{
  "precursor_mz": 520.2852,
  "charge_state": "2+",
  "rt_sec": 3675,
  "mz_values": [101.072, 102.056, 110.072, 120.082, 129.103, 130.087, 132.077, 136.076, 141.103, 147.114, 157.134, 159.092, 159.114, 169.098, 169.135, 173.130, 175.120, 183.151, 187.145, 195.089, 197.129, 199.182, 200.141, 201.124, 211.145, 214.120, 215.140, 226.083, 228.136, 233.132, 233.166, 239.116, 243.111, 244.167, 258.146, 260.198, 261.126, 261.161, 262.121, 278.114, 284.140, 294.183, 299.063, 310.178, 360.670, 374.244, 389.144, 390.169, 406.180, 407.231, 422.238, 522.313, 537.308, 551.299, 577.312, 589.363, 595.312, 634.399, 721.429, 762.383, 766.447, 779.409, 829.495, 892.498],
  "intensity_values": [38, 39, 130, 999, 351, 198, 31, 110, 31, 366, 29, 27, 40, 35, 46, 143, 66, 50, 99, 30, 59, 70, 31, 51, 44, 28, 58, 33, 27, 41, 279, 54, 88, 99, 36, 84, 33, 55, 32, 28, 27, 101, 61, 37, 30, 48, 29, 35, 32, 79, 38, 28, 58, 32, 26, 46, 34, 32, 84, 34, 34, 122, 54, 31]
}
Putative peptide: FLNQYNLK
Probability correct: 0.99
Alternatives: n/a
Monoisotopic mass: 1038.5498 Da
Mass error: +5.8 ppm
Bond coverage: 6 of 7
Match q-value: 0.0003
Measured neutral mass: 1038.556 Da
Residues the ladder does not order: N3-Q4
Labelled peaks:
immonium Q: 101.072
immonium F: 120.082
y1-H2O: 129.103
y1-NH3: 130.087
immonium Y: 136.076
y1: 147.114
internal LN-CO: 200.141
internal LN: 228.136
a2: 233.166
internal NQ: 243.111
y2: 260.198
b2: 261.161
internal YN: 278.114
y3: 374.244
y4: 537.308
y6-NH3: 762.383
y6: 779.409
y7: 892.498

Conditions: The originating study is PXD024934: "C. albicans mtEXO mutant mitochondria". The analysed material came from Candida albicans. Experimental condition: material: isolated mitochondria; extract: FASP trypsin digest. Proteins were cut into peptides with trypsin. Instrument = LTQ Orbitrap Elite; fragmentation = HCD.